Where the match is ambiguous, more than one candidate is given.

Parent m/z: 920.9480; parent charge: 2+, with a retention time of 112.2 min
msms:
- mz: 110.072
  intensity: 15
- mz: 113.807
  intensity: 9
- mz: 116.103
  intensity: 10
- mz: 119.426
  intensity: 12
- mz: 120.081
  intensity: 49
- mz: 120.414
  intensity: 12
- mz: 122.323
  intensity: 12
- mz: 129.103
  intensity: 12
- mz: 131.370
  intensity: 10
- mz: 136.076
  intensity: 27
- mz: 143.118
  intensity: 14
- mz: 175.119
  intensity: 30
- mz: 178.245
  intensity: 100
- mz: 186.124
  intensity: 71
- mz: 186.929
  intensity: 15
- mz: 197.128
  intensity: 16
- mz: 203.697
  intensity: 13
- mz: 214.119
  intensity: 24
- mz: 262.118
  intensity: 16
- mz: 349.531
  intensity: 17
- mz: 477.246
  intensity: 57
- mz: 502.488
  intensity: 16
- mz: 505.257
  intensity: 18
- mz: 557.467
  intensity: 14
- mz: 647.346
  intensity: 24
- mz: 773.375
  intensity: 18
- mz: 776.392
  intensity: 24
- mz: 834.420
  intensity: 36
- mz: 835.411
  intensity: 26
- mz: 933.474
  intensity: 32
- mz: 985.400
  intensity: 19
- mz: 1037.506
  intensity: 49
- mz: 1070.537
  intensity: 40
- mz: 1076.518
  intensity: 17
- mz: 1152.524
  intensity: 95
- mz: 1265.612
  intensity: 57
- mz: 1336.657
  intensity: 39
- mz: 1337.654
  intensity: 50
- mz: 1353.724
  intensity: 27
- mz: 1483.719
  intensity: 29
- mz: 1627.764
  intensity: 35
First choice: NVGSFAIDNFEAVGTSGR (prob. 0.99)
Mods: none; Error: +3.4 ppm; Matched intensity: 54%
Peaks accounted for:
175.119  y1
477.246  y5
647.346  y7
776.392  y8
1037.506  y10
1152.524  y11
1265.612  y12
1336.657  y13
1483.719  y14
1627.764  y16
214.119  b2
186.124  a2
262.118  int(NF)
120.081  imm. F
1337.654  y13 isotope

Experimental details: The sample comes from Moorella thermoacetica ATCC 39073. Conditions of this sample: strain: ATCC 39073. Digestion: trypsin. These are HCD spectra acquired on Orbitrap Fusion Lumos.